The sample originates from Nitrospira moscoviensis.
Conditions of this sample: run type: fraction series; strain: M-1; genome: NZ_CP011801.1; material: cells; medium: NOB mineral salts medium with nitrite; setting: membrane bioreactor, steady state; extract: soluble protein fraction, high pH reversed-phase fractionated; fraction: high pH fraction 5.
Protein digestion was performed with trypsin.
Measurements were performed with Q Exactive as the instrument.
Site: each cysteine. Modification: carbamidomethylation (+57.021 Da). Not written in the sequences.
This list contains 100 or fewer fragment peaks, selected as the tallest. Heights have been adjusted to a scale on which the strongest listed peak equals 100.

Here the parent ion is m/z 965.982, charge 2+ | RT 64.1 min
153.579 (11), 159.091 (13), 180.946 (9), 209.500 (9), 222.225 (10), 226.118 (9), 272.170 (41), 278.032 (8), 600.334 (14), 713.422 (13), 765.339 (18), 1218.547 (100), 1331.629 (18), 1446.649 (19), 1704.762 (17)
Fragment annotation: 272.170: y2 +PR, 765.339: y6, 1218.547: y10, 1331.629: y11 +L, 1446.649: y12 +D, 600.334: b6, 713.422: b7 +L, 226.118: int PQ
Peptide call: KVGTVDLPQEVFGCEPR (confidence 90%)
Modified residues: only the fixed ones | Elemental formula: C84H135N23O27S | Calculated monoisotopic mass: 1929.9618 Da | Share of listed intensity explained: 75% | Backbone bonds with an ion: 5 of 16 | Source protein: Large ribosomal subunit protein uL4 (rplD, A0A0K2G9L7) | Residues: 13-29